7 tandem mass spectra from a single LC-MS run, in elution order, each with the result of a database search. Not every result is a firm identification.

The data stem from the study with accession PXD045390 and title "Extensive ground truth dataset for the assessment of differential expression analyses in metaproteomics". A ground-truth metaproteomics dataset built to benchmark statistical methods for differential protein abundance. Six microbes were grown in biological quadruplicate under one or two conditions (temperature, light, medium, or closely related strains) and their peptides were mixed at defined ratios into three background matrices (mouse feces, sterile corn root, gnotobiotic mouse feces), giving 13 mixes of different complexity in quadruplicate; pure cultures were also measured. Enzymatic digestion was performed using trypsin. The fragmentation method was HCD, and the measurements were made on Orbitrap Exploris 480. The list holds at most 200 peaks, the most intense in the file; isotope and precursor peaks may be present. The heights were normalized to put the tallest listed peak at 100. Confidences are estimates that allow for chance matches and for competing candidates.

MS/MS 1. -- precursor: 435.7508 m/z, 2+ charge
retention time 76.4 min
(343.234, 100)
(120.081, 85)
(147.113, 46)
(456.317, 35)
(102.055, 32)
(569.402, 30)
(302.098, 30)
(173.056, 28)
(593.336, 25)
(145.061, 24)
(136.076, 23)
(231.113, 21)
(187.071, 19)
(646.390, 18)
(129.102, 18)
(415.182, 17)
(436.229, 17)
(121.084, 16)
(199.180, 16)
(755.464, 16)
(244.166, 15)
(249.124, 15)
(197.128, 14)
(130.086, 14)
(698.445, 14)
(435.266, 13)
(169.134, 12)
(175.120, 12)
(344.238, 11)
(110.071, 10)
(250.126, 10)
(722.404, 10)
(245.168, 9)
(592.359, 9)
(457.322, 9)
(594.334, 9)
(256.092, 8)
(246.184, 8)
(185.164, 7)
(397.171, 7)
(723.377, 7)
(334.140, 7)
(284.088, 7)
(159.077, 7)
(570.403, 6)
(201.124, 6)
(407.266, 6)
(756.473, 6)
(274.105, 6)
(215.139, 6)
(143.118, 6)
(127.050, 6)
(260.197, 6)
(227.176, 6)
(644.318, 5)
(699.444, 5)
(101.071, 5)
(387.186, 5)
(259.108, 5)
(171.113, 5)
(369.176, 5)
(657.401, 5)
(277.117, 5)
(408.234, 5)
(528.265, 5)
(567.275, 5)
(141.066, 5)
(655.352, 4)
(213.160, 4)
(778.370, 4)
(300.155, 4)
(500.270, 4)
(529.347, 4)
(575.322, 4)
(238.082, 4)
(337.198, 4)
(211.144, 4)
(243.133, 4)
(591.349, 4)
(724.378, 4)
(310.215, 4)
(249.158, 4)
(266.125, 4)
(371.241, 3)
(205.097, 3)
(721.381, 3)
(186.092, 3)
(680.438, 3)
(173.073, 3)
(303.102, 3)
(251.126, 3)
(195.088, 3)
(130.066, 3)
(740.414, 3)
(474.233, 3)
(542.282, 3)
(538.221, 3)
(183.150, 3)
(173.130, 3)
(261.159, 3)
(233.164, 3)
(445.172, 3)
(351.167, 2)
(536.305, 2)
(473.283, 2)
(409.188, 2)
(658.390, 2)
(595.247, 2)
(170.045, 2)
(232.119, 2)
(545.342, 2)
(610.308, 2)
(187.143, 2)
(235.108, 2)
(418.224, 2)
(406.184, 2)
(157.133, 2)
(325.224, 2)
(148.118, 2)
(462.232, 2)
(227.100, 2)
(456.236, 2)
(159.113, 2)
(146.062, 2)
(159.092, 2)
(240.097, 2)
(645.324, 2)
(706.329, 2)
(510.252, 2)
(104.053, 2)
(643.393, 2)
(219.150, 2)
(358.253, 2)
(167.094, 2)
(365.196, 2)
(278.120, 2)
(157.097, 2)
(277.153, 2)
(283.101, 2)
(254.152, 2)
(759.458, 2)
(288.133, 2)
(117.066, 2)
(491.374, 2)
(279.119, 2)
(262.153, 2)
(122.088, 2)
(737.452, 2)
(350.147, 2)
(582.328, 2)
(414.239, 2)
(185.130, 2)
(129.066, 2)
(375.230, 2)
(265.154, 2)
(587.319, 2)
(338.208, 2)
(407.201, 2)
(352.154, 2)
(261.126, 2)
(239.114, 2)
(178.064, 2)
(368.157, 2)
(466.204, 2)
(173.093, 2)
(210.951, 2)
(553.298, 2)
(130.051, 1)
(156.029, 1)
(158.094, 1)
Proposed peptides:
- N(deam)GEIIPVK (99%)
Precursor error: +1.4 ppm
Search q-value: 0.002
Interpreted peaks: 343.23 y3, 147.11 y1, 456.32 y4, 102.06 immonium E, 569.40 y5, 302.10 b3, 173.06 b2, 145.06 a2, 129.10 y1-H2O, 415.18 b4, 755.46 y7, 130.09 y1-NH3, 698.45 y6, 344.24 y3 13C, 457.32 y4 13C, 246.18 y2, 397.17 b4-H2O, 284.09 b3-H2O, 570.40 y5 13C, 756.47 y7 13C, 274.11 a3, 699.44 y6 13C, 387.19 a4, 528.27 b5, 300.16 GEI internal, 500.27 a5, 310.22 IPV internal, 680.44 y6-H2O, 303.10 b3 13C, 325.22 y3-H2O, 148.12 y1 13C, 146.06 a2 13C, 510.25 b5-H2O, 737.45 y7-H2O, 156.03 b2-NH3

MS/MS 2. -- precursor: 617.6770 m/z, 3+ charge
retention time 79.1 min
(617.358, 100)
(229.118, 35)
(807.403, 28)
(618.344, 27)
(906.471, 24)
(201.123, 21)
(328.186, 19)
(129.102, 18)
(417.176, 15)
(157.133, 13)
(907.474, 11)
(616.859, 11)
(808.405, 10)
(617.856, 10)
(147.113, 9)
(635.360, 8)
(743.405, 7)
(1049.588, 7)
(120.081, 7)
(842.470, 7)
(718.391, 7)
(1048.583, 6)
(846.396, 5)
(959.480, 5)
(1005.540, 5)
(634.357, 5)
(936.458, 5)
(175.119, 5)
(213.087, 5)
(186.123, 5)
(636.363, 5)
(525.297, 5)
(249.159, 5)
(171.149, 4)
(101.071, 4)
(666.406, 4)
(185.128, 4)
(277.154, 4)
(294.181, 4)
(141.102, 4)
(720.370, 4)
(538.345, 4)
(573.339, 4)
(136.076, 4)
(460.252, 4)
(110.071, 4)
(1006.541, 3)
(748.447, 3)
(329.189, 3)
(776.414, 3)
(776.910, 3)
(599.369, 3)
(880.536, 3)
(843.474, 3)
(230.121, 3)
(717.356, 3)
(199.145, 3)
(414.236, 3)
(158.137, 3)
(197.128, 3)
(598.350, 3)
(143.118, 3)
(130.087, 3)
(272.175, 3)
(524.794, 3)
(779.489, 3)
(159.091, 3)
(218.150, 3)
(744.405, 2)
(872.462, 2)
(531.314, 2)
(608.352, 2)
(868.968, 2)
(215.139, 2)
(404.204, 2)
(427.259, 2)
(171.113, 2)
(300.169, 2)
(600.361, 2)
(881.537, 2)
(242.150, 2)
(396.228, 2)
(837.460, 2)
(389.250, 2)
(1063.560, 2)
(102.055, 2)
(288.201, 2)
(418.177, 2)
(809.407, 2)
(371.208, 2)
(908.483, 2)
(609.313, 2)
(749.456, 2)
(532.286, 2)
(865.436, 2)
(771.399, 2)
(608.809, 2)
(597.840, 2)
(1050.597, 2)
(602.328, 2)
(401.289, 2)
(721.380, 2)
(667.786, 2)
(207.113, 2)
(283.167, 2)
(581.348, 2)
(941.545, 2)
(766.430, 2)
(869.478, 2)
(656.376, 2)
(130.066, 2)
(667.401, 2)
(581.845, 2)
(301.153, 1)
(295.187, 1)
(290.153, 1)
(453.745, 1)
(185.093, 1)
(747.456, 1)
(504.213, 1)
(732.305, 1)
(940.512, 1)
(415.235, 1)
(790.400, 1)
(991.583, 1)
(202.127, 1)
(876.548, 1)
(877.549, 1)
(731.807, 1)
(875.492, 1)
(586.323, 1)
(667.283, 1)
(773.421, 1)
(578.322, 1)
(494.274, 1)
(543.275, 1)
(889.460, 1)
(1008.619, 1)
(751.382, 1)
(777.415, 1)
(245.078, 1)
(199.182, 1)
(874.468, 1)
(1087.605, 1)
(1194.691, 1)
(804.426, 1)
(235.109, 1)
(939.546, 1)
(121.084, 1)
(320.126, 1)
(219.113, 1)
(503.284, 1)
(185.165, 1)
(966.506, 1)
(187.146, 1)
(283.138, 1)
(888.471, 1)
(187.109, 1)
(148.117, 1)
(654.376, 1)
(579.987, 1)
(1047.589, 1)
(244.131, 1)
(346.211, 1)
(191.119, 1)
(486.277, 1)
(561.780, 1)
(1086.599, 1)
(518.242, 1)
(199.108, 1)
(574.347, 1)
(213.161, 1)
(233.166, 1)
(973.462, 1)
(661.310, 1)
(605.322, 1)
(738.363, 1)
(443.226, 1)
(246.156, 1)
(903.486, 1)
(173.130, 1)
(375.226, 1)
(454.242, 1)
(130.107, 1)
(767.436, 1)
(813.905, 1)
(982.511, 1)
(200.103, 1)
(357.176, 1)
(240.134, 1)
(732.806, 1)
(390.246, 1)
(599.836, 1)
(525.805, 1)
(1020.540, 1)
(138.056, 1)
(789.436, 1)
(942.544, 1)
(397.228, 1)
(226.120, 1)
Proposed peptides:
- IGKDEIDAQTLQHIIR with an M+1 precursor (90%)
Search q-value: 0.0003
Interpreted peaks: 175.12 y1, 101.07 immonium Q, 666.41 y5, 141.10 b3-H2O^2, 538.35 y4, 110.07 immonium H, 776.41 y13^2, 776.91 y13^2 13C, 880.54 y7, 414.24 b4, 143.12 a2, 779.49 y6, 531.31 y9-H2O^2, 868.97 y15^2, 171.11 b2, 881.54 y7 13C, 396.23 b4-H2O, 102.06 immonium E, 288.20 y2, 771.40 b7, 597.84 y10^2, 401.29 y3, 415.24 b4 13C, 991.58 y8-NH3, 543.28 b5, 777.42 y13^2 13C2, 654.38 y11^2, 199.11 b4-NH3^2, 390.25 y6^2, 397.23 b4-H2O 13C

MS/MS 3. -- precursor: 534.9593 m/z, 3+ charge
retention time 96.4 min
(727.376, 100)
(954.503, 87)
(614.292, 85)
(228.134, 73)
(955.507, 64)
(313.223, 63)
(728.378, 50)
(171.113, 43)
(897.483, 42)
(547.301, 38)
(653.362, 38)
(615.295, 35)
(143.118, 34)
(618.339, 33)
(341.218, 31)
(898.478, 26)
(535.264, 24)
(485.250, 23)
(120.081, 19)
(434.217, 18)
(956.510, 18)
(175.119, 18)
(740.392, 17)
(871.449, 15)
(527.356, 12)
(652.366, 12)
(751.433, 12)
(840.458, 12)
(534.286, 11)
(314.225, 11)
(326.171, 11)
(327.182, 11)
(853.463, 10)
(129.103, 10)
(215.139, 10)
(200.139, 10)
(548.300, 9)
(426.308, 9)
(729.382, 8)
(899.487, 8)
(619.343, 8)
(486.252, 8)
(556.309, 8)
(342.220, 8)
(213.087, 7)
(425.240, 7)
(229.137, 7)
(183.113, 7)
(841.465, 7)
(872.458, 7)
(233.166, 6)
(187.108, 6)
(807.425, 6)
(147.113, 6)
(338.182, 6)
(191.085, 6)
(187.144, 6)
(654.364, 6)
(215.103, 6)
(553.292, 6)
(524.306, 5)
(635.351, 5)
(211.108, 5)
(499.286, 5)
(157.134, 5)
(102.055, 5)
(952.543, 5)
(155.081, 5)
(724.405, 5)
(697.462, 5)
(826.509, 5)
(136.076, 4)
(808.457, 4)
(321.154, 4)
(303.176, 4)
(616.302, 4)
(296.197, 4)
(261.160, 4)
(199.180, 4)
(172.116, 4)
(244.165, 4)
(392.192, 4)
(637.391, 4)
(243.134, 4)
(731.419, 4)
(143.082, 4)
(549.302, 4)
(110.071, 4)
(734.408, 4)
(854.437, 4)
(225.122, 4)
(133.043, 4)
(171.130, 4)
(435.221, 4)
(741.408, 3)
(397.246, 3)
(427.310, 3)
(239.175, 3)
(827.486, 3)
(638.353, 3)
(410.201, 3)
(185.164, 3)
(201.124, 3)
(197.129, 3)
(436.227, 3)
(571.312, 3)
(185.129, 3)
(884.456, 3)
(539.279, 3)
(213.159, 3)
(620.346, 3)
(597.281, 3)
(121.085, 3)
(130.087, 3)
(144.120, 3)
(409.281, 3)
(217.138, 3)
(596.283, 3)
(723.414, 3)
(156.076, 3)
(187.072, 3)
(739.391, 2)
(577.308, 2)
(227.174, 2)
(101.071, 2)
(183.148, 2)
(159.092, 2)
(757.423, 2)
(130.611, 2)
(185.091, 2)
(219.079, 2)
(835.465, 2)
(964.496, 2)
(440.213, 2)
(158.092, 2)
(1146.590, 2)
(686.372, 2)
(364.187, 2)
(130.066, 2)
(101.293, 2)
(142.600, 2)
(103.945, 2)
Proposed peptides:
- VDLKDVSNLALMQR with an M+1 precursor (98%)
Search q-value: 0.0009
Interpreted peaks: 547.30 y4, 618.34 y5, 434.22 y3, 175.12 y1, 740.39 b7-H2O 13C, 871.45 b8, 652.37 b6-H2O, 327.18 b6-NH3^2, 548.30 y4 13C, 619.34 y5 13C, 872.46 b8 13C, 187.11 a2, 215.10 b2, 553.29 b5-H2O, 303.18 y2, 731.42 y6, 549.30 y4 13C2, 435.22 y3 13C, 571.31 b5, 620.35 y5 13C2, 739.39 b7-H2O, 101.07 immonium Q, 158.09 y1-NH3, 1146.59 y10

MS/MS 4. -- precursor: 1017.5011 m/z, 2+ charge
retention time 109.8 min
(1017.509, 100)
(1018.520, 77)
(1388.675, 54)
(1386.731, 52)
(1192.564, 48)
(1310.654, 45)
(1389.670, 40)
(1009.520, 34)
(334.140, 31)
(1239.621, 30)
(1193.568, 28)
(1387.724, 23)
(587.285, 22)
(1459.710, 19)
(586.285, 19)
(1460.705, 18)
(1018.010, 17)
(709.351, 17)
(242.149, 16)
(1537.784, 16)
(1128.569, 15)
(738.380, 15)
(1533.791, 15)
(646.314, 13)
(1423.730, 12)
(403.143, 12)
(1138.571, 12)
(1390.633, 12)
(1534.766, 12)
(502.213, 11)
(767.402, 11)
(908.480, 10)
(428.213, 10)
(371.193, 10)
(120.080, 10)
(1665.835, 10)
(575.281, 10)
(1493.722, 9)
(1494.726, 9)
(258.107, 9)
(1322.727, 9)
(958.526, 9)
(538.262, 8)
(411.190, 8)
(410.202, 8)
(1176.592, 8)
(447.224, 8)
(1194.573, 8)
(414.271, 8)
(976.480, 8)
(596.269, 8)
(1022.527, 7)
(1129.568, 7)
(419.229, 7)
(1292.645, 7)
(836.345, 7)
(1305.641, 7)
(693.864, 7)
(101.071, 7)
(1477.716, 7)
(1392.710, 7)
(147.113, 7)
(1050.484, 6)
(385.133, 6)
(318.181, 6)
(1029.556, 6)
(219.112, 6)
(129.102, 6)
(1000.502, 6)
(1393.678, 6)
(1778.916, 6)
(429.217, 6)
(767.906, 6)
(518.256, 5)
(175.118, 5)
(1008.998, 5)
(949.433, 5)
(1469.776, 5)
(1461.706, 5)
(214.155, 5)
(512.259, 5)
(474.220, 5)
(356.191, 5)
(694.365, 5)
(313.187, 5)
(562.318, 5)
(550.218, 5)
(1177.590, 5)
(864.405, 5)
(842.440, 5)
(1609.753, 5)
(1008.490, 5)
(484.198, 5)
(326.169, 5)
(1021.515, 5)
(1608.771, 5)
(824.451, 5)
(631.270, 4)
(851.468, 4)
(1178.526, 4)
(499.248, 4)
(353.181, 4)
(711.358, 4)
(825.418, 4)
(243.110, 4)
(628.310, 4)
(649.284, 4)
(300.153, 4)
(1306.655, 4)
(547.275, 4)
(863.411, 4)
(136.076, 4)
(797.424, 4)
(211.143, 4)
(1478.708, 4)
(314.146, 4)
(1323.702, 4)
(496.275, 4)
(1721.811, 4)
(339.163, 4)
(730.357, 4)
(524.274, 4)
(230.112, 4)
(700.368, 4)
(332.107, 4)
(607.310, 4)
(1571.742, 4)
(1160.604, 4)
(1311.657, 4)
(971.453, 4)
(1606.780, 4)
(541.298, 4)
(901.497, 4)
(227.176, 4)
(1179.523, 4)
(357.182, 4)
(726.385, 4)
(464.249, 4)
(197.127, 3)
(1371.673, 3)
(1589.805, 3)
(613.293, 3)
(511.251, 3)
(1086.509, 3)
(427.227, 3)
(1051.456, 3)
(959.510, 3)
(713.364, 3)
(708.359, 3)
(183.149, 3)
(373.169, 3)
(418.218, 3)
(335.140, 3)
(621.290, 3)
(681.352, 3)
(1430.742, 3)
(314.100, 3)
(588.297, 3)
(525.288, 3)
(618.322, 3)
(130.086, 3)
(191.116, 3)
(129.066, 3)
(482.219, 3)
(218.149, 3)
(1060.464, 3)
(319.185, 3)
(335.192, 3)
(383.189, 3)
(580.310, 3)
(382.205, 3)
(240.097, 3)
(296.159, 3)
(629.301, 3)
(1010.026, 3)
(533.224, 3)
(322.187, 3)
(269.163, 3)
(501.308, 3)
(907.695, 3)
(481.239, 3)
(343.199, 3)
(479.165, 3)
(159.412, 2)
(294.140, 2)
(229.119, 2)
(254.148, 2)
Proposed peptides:
- FADLQAPLQTLC(cam)EEN(deam)GVK (90%)
Precursor error: +5.0 ppm
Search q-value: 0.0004
Interpreted peaks: 1388.68 y12, 1389.67 y12 13C, 334.14 b3, 1459.71 y13, 1460.71 y13 13C, 646.31 b6, 120.08 immonium F, 575.28 b5, 447.22 b4, 419.23 a4, 836.35 y7, 101.07 immonium Q, 147.11 y1, 1050.48 y9, 219.11 b2, 129.10 y1-H2O, 1009.00 parent-H2O^2 13C, 949.43 y8, 1461.71 y13 13C2, 1008.49 parent-H2O^2, 1178.53 y10, 628.31 b6-H2O, 547.28 y5, 730.36 y13^2, 1179.52 y10 13C, 335.14 b3 13C, 618.32 a6, 130.09 y1-NH3, 191.12 a2, 629.30 b6-NH3

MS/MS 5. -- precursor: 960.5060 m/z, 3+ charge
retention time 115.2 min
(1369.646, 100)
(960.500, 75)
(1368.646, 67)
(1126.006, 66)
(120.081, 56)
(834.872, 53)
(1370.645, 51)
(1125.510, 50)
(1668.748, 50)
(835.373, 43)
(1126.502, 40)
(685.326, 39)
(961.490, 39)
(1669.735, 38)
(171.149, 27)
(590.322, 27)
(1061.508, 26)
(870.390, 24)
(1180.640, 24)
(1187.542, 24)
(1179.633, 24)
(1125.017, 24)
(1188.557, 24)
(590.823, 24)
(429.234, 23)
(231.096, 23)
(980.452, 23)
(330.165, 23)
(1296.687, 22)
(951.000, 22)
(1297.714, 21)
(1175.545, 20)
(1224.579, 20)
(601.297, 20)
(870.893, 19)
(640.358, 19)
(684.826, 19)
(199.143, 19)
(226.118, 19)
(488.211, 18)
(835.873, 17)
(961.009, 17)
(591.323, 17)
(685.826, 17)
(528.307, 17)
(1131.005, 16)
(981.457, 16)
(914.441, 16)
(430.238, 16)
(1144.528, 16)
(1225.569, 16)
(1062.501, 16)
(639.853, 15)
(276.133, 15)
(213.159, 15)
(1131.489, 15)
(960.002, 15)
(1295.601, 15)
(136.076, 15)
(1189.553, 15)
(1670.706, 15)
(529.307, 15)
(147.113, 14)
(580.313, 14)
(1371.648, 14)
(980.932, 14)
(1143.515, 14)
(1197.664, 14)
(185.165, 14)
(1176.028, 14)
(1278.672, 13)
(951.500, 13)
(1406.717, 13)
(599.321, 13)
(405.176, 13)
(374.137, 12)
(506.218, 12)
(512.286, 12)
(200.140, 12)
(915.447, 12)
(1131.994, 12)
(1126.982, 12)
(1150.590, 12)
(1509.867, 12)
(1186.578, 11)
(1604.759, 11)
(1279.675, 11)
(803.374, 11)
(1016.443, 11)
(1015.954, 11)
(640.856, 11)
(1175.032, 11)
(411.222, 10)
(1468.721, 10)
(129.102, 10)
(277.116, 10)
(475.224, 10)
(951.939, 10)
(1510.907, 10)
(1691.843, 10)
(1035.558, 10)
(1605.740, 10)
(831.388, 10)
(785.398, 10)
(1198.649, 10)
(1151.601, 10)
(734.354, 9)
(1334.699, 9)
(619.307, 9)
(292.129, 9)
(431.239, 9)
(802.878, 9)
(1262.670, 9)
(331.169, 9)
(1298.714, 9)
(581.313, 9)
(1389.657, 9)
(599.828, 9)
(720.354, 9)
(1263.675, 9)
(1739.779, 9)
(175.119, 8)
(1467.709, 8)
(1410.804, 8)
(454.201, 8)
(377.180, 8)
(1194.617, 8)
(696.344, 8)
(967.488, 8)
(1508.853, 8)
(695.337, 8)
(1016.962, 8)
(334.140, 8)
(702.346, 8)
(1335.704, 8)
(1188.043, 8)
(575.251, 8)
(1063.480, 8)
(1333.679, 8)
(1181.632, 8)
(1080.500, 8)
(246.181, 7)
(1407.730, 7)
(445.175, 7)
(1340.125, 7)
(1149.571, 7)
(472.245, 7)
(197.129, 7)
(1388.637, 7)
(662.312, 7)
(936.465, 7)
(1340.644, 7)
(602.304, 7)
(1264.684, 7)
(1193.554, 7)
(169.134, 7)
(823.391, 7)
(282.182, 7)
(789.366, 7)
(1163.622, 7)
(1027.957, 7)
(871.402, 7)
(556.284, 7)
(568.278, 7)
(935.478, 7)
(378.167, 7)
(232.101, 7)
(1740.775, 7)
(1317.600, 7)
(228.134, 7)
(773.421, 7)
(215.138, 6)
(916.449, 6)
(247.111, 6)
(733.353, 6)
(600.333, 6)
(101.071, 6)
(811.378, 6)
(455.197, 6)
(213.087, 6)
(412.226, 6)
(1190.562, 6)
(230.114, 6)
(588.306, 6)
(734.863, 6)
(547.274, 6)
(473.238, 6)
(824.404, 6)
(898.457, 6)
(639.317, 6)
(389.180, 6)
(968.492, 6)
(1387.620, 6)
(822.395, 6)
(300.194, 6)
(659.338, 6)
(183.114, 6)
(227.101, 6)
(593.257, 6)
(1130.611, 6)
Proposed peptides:
- IVADALKGGDVASVIVPQYGLDDGTFQK with an M+3 precursor (90%)
Interpreted peaks: 1369.65 y12 13C, 1368.65 y12, 120.08 immonium F, 1370.65 y12 13C2, 1125.51 y10-H2O, 685.33 y12^2 13C, 590.32 b13-H2O^2, 1180.64 b13-NH3, 1179.63 b13-H2O, 590.82 b13-H2O^2 13C, 980.45 y9, 640.36 b14-NH3^2, 684.83 y12^2, 591.32 b13-H2O^2 13C2, 685.83 y12^2 13C2, 981.46 y9 13C, 1144.53 y10 13C, 639.85 b14-H2O^2, 213.16 b2, 136.08 immonium Y, 147.11 y1, 580.31 y5, 1371.65 y12 13C3, 1143.52 y10, 1197.66 b13, 185.17 a2, 599.32 b13^2, 1509.87 b16 13C, 640.86 b14-NH3^2 13C, 1468.72 y13 13C, 129.10 y1-H2O, 734.35 y13^2, 581.31 y5 13C, 599.83 b13^2 13C, 1467.71 y13, 377.18 TFQ internal, 696.34 y6 13C, 1508.85 b16, 695.34 y6, 282.18 SVI-H2O internal, 600.33 b13^2 13C2, 101.07 immonium Q, 389.18 PQY internal, 300.19 SVI internal

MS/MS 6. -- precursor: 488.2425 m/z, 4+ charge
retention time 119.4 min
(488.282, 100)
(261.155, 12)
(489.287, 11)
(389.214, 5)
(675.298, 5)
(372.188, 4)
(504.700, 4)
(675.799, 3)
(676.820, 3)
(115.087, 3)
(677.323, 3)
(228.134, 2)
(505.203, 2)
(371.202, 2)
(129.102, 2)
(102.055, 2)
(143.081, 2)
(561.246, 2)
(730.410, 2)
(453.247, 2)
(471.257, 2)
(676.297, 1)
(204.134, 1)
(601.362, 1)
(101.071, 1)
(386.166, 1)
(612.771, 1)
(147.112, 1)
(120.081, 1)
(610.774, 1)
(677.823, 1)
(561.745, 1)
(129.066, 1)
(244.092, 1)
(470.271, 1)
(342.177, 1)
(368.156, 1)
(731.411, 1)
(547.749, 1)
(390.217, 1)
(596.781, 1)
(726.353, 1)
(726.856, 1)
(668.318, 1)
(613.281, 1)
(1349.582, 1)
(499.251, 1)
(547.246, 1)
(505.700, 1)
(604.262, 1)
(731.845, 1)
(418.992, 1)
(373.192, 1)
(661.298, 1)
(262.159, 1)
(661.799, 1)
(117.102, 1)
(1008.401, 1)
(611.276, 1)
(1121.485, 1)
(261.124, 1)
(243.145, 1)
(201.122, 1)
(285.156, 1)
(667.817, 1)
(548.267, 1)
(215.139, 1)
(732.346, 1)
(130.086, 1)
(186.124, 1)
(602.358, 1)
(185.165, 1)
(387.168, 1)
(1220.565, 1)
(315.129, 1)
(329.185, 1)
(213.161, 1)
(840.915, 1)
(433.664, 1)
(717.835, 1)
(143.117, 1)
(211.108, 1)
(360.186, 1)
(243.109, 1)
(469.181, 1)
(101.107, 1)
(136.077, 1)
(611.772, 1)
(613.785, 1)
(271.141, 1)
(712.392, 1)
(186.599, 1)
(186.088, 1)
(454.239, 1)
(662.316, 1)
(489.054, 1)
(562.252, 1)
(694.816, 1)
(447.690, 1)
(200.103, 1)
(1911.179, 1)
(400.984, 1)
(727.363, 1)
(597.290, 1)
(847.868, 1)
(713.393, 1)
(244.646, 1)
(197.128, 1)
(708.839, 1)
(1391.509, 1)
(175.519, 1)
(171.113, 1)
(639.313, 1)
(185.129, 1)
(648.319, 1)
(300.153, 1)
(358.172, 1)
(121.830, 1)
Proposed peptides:
- AAGADIVGAEDLVEIVQGGK plus a calcium ion in place of two protons (+37.947 Da), site not determined (90%)
Interpreted peaks: 261.16 y3, 389.21 y4, 372.19 y4-NH3, 676.82 y13^2, 115.09 a2, 677.32 y13^2 13C, 228.13 VQ internal, 371.20 y4-H2O, 129.10 y1-H2O, 102.06 immonium E, 143.08 b2, 730.41 y7, 471.26 y5-NH3, 204.13 y2, 601.36 y6, 101.07 immonium Q, 386.17 b5, 147.11 y1, 677.82 y13^2 13C2, 129.07 AG internal, 244.09 GAD internal, 342.18 VQGG internal, 368.16 b5-H2O, 731.41 y7 13C, 390.22 y4 13C, 726.35 y14^2, 726.86 y14^2 13C, 668.32 y13-NH3^2, 1349.58 b14, 499.25 b6, 373.19 y4-NH3 13C, 262.16 y3 13C, 1008.40 b11, 1121.49 b12, 243.15 y3-H2O, 285.16 VQG internal, 667.82 y13-H2O^2, 548.27 y10^2, 130.09 y1-NH3, 186.12 y2-H2O, 185.17 IV-CO internal, 387.17 b5 13C, 1220.57 b13, 315.13 AGAD internal, 213.16 IV internal, 717.84 y14-NH3^2, 243.11 QGG internal, 101.11 immonium K, 271.14 b4, 712.39 y7-H2O, 186.60 y4-NH3^2, 186.09 QG internal, 200.10 b3, 727.36 y14^2 13C2, 713.39 y7-H2O 13C, 244.65 y5^2, 639.31 y12-H2O^2, 648.32 y12^2, 300.15 ADI internal, 358.17 a5

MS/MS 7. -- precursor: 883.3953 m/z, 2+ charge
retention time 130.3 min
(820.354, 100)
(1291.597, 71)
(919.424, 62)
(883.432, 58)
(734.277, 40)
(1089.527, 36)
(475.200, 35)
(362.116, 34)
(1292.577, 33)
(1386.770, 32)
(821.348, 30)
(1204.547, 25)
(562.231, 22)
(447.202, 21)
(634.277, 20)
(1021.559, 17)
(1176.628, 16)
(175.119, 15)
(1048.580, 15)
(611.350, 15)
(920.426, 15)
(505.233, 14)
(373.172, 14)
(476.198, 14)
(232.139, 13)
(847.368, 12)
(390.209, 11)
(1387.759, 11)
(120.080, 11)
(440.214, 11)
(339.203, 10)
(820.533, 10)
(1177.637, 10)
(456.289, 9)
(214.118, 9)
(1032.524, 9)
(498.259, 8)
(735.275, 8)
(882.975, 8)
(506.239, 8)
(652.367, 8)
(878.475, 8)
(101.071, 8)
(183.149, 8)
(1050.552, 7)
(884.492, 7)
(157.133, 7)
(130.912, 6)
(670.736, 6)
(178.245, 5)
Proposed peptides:
- C(pyrocam)FAISDGLVWEDSAGR (70%)
Interpreted peaks: 820.35 y7, 1291.60 y12, 919.42 y8, 734.28 b7, 1089.53 y10, 475.20 b4, 362.12 b3, 1204.55 y11, 562.23 b5, 447.20 a4, 634.28 y6, 175.12 y1, 920.43 y8 13C, 505.23 y5, 373.17 ISDG internal, 232.14 y2, 847.37 b8, 390.21 y4, 120.08 immonium F, 735.28 b7 13C, 506.24 y5 13C